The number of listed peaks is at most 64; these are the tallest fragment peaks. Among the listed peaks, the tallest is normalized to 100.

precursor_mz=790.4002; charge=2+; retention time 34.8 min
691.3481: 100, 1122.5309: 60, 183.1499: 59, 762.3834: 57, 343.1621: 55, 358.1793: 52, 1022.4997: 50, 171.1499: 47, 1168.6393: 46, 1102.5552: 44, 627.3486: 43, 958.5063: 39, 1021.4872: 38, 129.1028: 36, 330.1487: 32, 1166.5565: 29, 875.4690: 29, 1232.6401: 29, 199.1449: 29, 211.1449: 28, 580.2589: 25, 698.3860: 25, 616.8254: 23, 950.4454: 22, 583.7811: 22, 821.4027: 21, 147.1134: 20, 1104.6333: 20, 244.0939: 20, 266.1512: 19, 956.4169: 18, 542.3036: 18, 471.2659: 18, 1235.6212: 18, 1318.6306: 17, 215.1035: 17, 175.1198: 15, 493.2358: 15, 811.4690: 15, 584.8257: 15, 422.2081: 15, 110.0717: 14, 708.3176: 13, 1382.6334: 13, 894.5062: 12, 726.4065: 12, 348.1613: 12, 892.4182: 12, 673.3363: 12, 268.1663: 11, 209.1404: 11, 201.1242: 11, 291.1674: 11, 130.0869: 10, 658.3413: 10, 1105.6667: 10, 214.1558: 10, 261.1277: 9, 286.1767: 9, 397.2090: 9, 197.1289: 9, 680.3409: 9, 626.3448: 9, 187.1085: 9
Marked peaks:
y1 +K 147.1134
y3 +M[Oxidation]Q 422.2081
y6 +PTA 691.3481
y9 +MIS 1022.4997
y11 +PI 1232.6401
y11++ 616.8254
b2 +LS 201.1242
b3 +M[Oxidation] 348.1613
y1-H2O 129.1028
y1-NH3 130.0869
y6-CH4SO 627.3486
y6-H2O 673.3363
y9-CH4SO 958.5063
y11-CH4SO 1168.6393
y11-CH4SO++ 584.8257
b3-H2O 330.1487
internal-M[Oxidation]PI 358.1793
internal-PIMIS 542.3036
Potential peptides: {"LSM[Oxidation]PIMISPTAM[Oxidation]QK": "fairly high", "LSM[Oxidation]PIM[Oxidation]ISPTAMQK": "very low"}
The doubt is over which residue is modified.
Modified residues: oxidation on M3 and oxidation on M12
Molecular formula: C67H118N16O21S3
Theoretical neutral mass: 1578.7820 Da
Precursor error: +2.5 ppm
Matched intensity: 36%
Bond coverage: 6 of 13
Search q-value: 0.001

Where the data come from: Digestion enzyme: trypsin. Spectra were acquired by HCD fragmentation.